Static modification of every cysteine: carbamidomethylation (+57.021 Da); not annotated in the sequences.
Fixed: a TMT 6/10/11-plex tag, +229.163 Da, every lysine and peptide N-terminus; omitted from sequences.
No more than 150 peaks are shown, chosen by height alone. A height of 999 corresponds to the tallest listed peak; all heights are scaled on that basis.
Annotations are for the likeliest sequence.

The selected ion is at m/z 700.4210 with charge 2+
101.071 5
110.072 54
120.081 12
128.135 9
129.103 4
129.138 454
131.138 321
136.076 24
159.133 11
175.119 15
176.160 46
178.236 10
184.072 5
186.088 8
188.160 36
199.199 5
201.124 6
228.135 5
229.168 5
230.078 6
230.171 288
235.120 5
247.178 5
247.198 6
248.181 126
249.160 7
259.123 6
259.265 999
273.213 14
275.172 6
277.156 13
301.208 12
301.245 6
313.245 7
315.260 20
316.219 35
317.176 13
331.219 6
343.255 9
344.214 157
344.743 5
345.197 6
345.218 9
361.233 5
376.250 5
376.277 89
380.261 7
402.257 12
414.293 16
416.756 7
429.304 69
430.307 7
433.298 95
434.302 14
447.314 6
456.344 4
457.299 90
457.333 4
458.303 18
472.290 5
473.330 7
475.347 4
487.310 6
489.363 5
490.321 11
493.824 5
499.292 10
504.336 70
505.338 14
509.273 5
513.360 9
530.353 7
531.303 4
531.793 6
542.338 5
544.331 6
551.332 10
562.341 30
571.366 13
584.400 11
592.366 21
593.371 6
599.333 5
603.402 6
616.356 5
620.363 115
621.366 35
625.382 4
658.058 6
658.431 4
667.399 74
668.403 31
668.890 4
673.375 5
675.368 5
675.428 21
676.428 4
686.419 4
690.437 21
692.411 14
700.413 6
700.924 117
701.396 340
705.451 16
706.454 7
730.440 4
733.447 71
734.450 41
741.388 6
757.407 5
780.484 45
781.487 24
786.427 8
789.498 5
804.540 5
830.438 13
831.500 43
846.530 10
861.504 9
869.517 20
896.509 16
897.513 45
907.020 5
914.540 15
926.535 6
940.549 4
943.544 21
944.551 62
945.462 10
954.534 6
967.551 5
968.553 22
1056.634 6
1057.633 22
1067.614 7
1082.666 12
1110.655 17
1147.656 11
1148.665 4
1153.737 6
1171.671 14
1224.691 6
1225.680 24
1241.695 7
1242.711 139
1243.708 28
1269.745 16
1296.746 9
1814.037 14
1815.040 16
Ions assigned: 376.277 y1 +K, 433.298 y2 +G, 504.336 y3 +A, 667.399 y4 +Y, 780.484 y5 +L, 943.544 y6 +Y, 1056.634 y7 +I, 344.214 b1 +N, 457.299 b2 +I, 620.363 b3 +Y, 733.447 b4 +L, 896.509 b5 +Y, 967.551 b6 +A, 487.310 y3-NH3, 316.219 a1, 429.304 a2, 592.366 a3, 705.451 a4, 136.076 immonium Y, 230.171 intact tag, 128.135 tag reporter, 129.138 tag reporter, 131.138 tag reporter, 345.218 b1 isotope, 430.307 a2 isotope, 434.302 y2 isotope, 458.303 b2 isotope, 505.338 y3 isotope, 593.371 a3 isotope, 621.366 b3 isotope, 668.403 y4 isotope, 706.454 a4 isotope, 734.450 b4 isotope, 781.487 y5 isotope
Suggested sequence: NIYLYAGK (prob. 99%)
Modified residues: only the fixed ones | Error: -0.2 ppm | Matched intensity: 44% | Backbone bonds with an ion: 7 of 7 | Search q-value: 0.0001 | Source protein: Serine/threonine-protein kinase RsbT (rsbT, P42411) | Residues: 49-56 | Species: Bacillus subtilis | Measured neutral mass: 1398.827 Da

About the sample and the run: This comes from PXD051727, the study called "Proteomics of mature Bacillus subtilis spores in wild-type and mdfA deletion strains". The sample under study is from Bacillus subtilis PY79. The sample: strain: PY79; material: mature spores; extract: high pH reversed-phase peptide fraction; fraction: 6. Proteolysis: trypsin. Instrument used: Orbitrap Fusion.